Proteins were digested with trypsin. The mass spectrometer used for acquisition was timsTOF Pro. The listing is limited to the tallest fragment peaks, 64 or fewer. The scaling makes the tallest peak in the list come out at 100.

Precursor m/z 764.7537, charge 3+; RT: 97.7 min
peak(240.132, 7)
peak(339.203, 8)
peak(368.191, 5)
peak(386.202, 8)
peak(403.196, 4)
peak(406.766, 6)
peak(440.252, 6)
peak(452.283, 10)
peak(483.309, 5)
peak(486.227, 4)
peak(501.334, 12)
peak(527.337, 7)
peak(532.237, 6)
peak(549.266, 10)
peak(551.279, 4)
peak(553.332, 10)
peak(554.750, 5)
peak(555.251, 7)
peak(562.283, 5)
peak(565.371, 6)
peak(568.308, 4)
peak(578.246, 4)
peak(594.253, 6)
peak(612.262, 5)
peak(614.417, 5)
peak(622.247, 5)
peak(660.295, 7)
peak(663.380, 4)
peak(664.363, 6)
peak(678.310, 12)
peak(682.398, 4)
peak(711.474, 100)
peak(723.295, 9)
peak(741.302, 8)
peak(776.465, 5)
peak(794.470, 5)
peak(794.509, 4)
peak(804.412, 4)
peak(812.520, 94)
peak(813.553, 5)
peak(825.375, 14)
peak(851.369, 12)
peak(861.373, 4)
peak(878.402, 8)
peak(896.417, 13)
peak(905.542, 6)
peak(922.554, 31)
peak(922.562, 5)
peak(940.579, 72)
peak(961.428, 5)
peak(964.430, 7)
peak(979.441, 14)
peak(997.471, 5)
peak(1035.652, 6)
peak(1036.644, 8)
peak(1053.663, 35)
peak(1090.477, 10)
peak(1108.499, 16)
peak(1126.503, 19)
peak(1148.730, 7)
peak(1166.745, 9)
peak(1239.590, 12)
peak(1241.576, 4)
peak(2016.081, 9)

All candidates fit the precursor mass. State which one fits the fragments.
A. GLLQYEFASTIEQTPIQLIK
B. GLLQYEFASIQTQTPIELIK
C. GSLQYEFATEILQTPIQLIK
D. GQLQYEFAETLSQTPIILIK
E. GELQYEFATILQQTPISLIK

C; GSLQYEFATEILQTPIQLIK.

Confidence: 99%
Peak assignments: 501.33 y4; 614.42 y5; 711.47 y6; 812.52 y7; 406.77 y7²⁺; 940.58 y8; 1053.66 y9; 527.34 y9²⁺; 1166.75 y10; 386.20 b4; 549.27 b5; 678.31 b6; 825.38 b7; 896.42 b8; 997.47 b9; 1126.50 b10; 1239.59 b11; 794.51 y7-H2O; 922.56 y8-H2O; 1035.65 y9-H2O; 1036.64 y9-NH3; 1148.73 y10-H2O; 240.13 b3-H2O; 368.19 b4-H2O; 532.24 b5-NH3; 660.30 b6-H2O; 878.40 b8-H2O; 979.44 b9-H2O; 1108.50 b10-H2O; 339.20 internal PIQ; 440.25 internal LQTP; 452.28 internal PIQL; 565.37 internal PIQLI